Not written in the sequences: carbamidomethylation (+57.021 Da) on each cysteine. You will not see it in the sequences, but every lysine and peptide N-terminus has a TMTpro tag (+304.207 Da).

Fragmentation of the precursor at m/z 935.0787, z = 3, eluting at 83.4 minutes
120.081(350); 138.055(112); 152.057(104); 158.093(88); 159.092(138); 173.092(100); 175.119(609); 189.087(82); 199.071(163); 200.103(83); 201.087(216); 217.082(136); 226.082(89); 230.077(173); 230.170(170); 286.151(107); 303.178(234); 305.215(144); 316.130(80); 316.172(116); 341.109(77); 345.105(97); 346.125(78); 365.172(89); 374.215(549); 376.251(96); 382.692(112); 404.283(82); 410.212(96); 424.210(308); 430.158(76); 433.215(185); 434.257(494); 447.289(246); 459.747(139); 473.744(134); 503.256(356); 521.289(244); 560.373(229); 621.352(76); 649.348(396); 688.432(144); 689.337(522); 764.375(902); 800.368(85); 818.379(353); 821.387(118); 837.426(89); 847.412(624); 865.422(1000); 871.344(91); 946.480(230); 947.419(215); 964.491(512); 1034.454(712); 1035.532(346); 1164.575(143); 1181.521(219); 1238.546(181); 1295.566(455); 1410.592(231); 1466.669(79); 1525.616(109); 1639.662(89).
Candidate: ESQDTVAENDDGGFSEEWEAQR, near certain, 99%
Mods: only the fixed ones
Monoisotopic mass: 2802.2177 Da
Mass error: -1.2 ppm
Share of listed intensity explained: 81%
Bond coverage: 21 of 21
From protein: Presenilin-1 (PSEN1, P49768)
Residues: 323-344
Precursor neutral mass: 2802.214 Da
Order not fixed by the main ion series: none
Annotation: 120.081: Imm-F, 158.093: y1-NH3, 159.092: Imm-W, 173.092: AE-CO internal, 175.119: y1, 189.087: DT-CO internal, 199.071: DT-H2O internal, 200.103: AQ internal, 201.087: AE internal, 217.082: DT internal, 230.077: ND internal, 286.151: y2-NH3, 303.178: y2, 305.215: cleaved tag, 316.130: EW internal, 345.105: NDD internal, 346.125: SEE internal, 374.215: y3, 430.158: AEND internal, 434.257: b1, 503.256: y4, 521.289: b2, 621.352: a3, 649.348: b3, 689.337: y5, 764.375: b4, 800.368: y6-H2O, 818.379: y6, 837.426: a5, 847.412: b5-H2O, 865.422: b5, 946.480: b6-H2O, 947.419: y7, 964.491: b6, 1034.454: y8, 1035.532: b7, 1164.575: b8, 1181.521: y9, 1238.546: y10, 1295.566: y11, 1410.592: y12, 1525.616: y13, 1639.662: y14

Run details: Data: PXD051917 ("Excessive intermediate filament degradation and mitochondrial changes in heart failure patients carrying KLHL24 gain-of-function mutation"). The sample under study is from Homo sapiens. Cardiomyocytes were lysed in SDS, reduced, alkylated, digested with trypsin, labelled with TMTpro, pooled and split into 20 high-pH fractions. FFPE heart tissue was digested label-free. Both were run on nanoLC C18 with Orbitrap Exploris 480 DDA. Enzymatic digestion was performed using trypsin. Acquisition: HCD on Orbitrap Exploris 480.